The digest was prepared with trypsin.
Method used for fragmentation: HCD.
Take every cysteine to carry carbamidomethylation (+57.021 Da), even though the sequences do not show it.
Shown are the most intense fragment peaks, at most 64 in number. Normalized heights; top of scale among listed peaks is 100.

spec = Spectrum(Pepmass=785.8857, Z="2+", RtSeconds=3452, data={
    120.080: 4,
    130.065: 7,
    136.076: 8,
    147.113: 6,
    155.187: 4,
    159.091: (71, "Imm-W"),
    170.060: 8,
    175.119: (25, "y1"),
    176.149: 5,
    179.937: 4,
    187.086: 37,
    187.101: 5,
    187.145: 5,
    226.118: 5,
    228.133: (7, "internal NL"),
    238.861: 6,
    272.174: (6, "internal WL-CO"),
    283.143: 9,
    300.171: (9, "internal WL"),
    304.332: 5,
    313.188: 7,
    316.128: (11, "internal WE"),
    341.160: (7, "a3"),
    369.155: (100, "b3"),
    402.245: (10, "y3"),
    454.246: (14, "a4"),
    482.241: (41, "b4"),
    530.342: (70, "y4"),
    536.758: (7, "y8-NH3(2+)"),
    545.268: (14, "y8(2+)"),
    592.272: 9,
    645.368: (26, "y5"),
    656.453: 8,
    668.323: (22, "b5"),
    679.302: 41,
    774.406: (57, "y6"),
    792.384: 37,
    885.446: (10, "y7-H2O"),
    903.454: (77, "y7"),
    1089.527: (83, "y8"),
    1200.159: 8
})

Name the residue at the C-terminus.
That is arginine (R).

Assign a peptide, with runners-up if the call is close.
[Gln->pyro-Glu]-QAWLWEEDKNLR
How sure: 99%

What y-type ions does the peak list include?
y1, y3, y4, y5, y6, y7 and y8.

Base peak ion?
m/z 369.155 represents b3, namely the first 3 residues (QAW), charge 1+.